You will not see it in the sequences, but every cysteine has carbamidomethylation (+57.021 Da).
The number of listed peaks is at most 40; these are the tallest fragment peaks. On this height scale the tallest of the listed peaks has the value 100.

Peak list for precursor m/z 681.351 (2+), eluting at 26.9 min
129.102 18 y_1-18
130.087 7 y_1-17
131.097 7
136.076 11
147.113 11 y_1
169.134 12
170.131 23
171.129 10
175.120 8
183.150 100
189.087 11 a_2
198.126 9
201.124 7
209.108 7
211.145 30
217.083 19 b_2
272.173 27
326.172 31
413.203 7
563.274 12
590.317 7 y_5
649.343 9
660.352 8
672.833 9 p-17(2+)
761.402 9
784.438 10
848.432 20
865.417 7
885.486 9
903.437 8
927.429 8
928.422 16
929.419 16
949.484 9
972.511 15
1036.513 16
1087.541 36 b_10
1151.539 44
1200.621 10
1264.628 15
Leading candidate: SELSNQITDVQK
Confidence: 90%
Calculated mass: 1360.6834 Da | Explained intensity: 18% | Order not shown by the fragments: S1-E2, L3-I7, T8-V10

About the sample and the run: This sample is of Arabidopsis thaliana origin. Recorded for this sample: strain: Col-0; genotype: wild type; treatment: 15N metabolic labelling. Cleaved with trypsin. Peptides were fragmented with HCD and the spectra were recorded on Orbitrap Exploris 240.